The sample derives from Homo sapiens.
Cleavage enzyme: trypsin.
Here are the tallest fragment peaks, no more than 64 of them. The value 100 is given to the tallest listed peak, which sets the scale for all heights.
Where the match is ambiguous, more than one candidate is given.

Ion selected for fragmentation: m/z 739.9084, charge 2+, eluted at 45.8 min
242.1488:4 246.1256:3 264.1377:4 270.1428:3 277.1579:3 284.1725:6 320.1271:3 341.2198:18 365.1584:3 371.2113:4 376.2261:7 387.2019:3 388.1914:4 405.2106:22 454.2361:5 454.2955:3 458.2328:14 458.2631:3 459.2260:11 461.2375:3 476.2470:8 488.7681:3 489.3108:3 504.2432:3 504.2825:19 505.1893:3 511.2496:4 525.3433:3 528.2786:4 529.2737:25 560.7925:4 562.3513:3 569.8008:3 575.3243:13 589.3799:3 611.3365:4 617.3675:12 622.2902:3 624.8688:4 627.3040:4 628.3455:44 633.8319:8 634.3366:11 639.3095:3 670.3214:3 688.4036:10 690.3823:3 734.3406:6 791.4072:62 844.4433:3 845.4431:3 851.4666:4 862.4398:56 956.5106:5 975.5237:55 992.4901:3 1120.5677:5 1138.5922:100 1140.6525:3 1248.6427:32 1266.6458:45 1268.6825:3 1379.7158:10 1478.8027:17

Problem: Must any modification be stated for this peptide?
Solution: No, none to report.

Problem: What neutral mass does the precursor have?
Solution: 1477.802 Da, from (m/z − 1.00728) × 2.

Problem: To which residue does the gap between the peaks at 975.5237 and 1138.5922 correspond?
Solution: gap=163.0685; residue=tyrosine (Y); residue mass=163.0633

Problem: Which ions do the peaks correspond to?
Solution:
284.1725	y2 +HK
458.2328	y4 +SS
529.2737	y5 +A
628.3455	y6 +V
791.4072	y7 +Y
862.4398	y8 +A
975.5237	y9 +L
1138.5922	y10 +Y
569.8008	y10^2
1266.6458	y11 +Q
633.8319	y11^2
1379.7158	y12 +I
341.2198	b3 +VIQ
504.2825	b4 +Y
617.3675	b5 +L
688.4036	b6 +A
851.4666	b7 +Y
387.2019	y7-H2O^2
844.4433	y8-H2O
1120.5677	y10-H2O
560.7925	y10-H2O^2
1248.6427	y11-H2O
1478.8027	precursor
242.1488	internal-IQ
277.1579	internal-YL
634.3366	y11^2 iso1

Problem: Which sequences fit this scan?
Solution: VIQYLAYVASSHK - 0.99

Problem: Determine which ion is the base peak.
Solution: m/z 1138.5922 is due to y10, that is, the last 10 residues (YLAYVASSHK), charge 1+.

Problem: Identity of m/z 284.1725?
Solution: m/z 284.1725 corresponds to y2, i.e. the last 2 residues (HK), charge 1+.

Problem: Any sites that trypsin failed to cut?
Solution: Missed cleavages: none.